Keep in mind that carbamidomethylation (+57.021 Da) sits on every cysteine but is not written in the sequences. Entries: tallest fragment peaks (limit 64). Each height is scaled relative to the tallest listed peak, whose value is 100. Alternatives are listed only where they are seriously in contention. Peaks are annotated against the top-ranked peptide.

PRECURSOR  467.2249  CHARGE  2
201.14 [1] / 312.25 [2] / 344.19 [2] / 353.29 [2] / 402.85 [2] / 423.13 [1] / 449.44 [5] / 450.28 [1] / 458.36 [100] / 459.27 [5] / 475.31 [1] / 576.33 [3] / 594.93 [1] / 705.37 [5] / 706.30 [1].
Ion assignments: y2 = 312.25, y3 = 475.31, y4 = 576.33, y5 = 705.37, b4 = 459.27, a2 = 201.14, p-H2O++ = 458.36, y5 iso1 = 706.30
Likeliest peptide: EVETYHR
Posterior probability: 99%
Monoisotopic mass: 932.4352 Da
Precursor error: +0.1 ppm
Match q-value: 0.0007
Protein: ATPase family AAA domain-containing protein 2 (ATAD2, Q6PL18)
Position in protein: 64-70
Protein's organism: Homo sapiens
Residues the ladder does not order: E1-V2, H6-R7

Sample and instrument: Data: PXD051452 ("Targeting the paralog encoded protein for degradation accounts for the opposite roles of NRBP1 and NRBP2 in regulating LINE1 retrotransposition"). Sampled organism(s): Homo sapiens. CHAPS lysis, anti-NRBP1/2 or IgG immunoprecipitation on Protein G Dynabeads, 4–12% Bis-Tris gel, in-gel trypsin digestion; nanoLC C18 on LTQ Orbitrap XL (TOP5) or Orbitrap Elite (TOP25), data-dependent acquisition. The sample: strain: MCF-7; material: cells; extract: immunoprecipitate, in-gel trypsin digest. Proteolytic enzyme: trypsin. MS2 resolution: low (0.5 m/z tolerance).